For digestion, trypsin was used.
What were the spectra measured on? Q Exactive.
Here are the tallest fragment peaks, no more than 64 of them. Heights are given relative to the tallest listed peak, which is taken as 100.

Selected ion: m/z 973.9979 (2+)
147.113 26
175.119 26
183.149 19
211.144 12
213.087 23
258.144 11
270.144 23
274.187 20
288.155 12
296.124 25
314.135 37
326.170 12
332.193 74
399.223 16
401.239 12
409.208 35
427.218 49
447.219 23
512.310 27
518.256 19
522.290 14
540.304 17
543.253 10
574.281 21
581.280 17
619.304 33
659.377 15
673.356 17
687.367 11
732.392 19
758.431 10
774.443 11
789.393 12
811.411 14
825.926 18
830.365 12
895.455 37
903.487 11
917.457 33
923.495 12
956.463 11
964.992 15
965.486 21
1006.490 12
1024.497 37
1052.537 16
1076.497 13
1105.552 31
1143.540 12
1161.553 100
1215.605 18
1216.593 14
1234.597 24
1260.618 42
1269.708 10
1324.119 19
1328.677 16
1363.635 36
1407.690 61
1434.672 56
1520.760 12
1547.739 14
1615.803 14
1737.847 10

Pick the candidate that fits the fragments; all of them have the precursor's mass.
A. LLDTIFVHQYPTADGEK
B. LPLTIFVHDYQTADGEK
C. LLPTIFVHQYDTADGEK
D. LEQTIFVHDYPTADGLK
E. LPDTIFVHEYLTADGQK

Choose E, LPDTIFVHEYLTADGQK. b and y ions matched: 2 for A, 3 for B, 2 for C, 4 for D and 25 for E.

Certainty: almost certain, 99%
Ions assigned: 147.113 y1, 183.149 a2, 211.144 b2, 213.087 internal-PD, 258.144 y2-NH3, 296.124 internal-PDT-H2O, 314.135 internal-PDT, 326.170 b3, 332.193 y3, 399.223 a4, 409.208 b4-H2O, 427.218 b4, 447.219 y4, 512.310 a5, 518.256 y5, 522.290 b5-H2O, 540.304 b5, 543.253 internal-HEYL, 581.280 y10++, 619.304 y6, 659.377 a6, 673.356 internal-PDTIFV, 687.367 b6, 732.392 y7, 811.411 y14++, 895.455 y8, 917.457 y16++, 923.495 b8, 964.992 prec-H2O++, 965.486 prec-NH3++, 1006.490 y9-H2O, 1024.497 y9, 1052.537 b9, 1143.540 y10-H2O, 1161.553 y10, 1215.605 b10, 1260.618 y11, 1328.677 b11, 1407.690 y12, 1520.760 y13, 1615.803 b14